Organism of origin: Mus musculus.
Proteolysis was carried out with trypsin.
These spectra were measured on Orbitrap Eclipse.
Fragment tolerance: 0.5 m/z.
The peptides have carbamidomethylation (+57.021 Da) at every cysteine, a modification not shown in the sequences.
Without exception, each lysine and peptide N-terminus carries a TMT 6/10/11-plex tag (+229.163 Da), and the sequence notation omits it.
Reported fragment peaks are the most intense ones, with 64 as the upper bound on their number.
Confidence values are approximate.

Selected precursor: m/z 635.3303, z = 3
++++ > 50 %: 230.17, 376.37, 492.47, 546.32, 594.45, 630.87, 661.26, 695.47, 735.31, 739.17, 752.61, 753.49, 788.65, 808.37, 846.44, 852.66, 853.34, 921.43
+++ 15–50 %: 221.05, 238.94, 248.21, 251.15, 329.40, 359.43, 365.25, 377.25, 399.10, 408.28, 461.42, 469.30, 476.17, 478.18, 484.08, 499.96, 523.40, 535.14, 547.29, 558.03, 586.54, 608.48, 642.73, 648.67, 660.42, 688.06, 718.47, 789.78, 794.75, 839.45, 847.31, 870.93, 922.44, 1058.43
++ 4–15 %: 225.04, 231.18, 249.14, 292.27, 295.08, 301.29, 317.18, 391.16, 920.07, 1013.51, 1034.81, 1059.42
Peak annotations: 399.10 [y3 +SHR]; 546.32 [y4 +F]; 661.26 [y5 +D]; 808.37 [y6 +F]; 921.43 [y7 +L]; 461.42 [y7 2+]; 1058.43 [y8 +H]; 788.65 [y13 2+]; 718.47 [b5]; 846.44 [b6 +Q]; 492.47 [b7 2+ +H]; 753.49 [b11 2+]; 295.08 [y2-NH3]; 301.29 [a1]; 847.31 [b6 isotope]; 922.44 [y7 isotope]; 1059.42 [y8 isotope]
Top hit: VFANGQHLFDFSHR (99%)
Modifications: only the fixed ones; Chemical formula: C85[13C]4H127N24[15N]O22; Theoretical neutral mass: 1902.9692 Da; Mass error: -0.1 ppm; Explained intensity: 34%; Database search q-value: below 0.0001; Organism: Mus musculus